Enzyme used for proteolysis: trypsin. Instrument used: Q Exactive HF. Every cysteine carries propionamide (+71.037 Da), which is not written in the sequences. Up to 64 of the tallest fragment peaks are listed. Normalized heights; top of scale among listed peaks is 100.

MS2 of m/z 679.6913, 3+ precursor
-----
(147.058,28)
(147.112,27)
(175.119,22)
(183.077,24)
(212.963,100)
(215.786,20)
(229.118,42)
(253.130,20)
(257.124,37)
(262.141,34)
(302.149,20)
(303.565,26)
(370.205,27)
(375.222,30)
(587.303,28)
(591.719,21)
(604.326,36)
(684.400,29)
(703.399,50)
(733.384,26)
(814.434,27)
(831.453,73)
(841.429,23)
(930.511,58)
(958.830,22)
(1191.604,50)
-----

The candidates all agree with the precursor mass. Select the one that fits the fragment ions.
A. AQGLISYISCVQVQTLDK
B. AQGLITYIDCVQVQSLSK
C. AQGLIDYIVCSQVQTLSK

Option A, AQGLISYISCVQVQTLDK.

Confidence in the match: almost certain, 99%
Peak annotations: 147.112 = y(1)+ | 183.077 = b(2)-NH3+ | 229.118 = int. LD | 257.124 = b(3)+ | 262.141 = y(2)+ | 370.205 = b(4)+ | 375.222 = y(3)+ | 587.303 = y(5)-NH3+ | 604.326 = y(5)+ | 703.399 = y(6)+ | 733.384 = b(7)+ | 814.434 = y(7)-NH3+ | 831.453 = y(7)+ | 930.511 = y(8)+ | 1191.604 = y(10)+